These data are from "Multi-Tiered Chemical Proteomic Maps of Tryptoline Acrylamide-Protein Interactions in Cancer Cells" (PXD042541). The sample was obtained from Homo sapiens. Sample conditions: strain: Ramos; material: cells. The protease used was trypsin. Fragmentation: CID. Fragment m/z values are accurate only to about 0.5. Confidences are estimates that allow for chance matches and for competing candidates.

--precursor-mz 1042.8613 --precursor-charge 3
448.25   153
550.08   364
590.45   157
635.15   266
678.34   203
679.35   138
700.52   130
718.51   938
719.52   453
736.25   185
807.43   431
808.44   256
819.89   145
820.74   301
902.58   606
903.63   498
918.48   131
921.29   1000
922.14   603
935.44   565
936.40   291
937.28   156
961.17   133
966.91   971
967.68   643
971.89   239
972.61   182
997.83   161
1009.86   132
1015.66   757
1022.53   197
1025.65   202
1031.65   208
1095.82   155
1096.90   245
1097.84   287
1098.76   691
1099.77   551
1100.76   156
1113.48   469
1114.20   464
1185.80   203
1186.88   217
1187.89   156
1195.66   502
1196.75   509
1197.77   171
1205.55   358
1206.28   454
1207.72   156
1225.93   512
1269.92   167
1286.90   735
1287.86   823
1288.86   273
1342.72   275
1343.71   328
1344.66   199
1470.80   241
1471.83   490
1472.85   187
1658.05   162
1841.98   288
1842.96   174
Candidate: [+304.2071]-ALTQPSPVSTPSSVQFFLQEDDSADR
Match confidence: 99%
Other possibilities: none
PTMs: a TMTpro tag on the N-terminus
Formula: C130[13C]7H213N33[15N]2O48
Calculated mass: 3125.5478 Da
Mass error: +4.6 ppm
Share of listed intensity explained: 51%
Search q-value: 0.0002
Observed mass: 3125.562 Da
Residues the ladder does not order: A1-T3, P5-S6, P7-V8, P11-V14, F17-L18, S23-R26
Fragment matches:
448.25,y4
678.34,y6
807.43,y7
935.44,y8
1195.66,y10
1342.72,y11
1470.80,y12
921.29,y16++
971.89,y17++
1113.48,y20++
1205.55,y22++
590.45,b3
718.51,b4
902.58,b6
1098.76,b8
550.08,b8++
1185.80,b9
1286.90,b10
966.91,b16++
1096.90,b18++
918.48,y8-NH3
700.52,b4-H2O
736.25,b12++ or y12++
719.52,b4 13C
808.44,y7 13C
936.40,y8 13C
1099.77,b8 13C